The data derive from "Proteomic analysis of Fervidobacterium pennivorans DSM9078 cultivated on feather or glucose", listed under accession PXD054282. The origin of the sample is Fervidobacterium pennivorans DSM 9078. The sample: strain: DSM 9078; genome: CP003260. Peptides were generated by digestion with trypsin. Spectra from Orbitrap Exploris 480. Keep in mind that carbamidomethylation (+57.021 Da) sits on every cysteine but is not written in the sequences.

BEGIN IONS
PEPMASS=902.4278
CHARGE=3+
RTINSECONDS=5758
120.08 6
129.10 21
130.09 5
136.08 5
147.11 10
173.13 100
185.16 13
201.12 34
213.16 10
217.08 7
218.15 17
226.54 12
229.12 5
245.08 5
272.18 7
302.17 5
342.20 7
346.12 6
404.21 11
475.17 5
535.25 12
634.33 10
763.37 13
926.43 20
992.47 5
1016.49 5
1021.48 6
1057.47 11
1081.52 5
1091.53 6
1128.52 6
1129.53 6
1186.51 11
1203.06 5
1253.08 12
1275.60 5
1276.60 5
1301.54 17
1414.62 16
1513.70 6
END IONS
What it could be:
  SITDEEFKNKVLDEMYEVMGEAK: very high, 99%
Modifications: none | Calculated mass: 2704.2612 Da | Precursor error: +0.1 ppm | Share of listed intensity explained: 83% | Backbone bonds with an ion: 14 of 22 | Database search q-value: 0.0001 | From protein: Methenyl tetrahydrofolate cyclohydrolase (Ferpe_1443, H9UDC1) | Protein positions: 170-192 | Observed mass: 2704.262 Da | Residues the ladder does not order: S1-I2, D4-K10, G20-E21
Assigned peaks:
| m/z | ion |
|---|---|
| 120.08 | immonium F |
| 129.10 | y1-H2O |
| 130.09 | y1-NH3 |
| 136.08 | immonium Y |
| 147.11 | y1 |
| 173.13 | a2 |
| 185.16 | internal VL-CO |
| 201.12 | b2 |
| 213.16 | internal VL |
| 217.08 | internal TD |
| 218.15 | y2 |
| 229.12 | internal LD |
| 245.08 | internal DE |
| 302.17 | b3 |
| 346.12 | internal TDE |
| 404.21 | y4 |
| 475.17 | internal TDEE |
| 535.25 | y5 |
| 634.33 | y6 |
| 763.37 | y7 |
| 926.43 | y8 |
| 1057.47 | y9 |
| 1186.51 | y10 |
| 1253.08 | y21²⁺ |
| 1301.54 | y11 |
| 1414.62 | y12 |
| 1513.70 | y13 |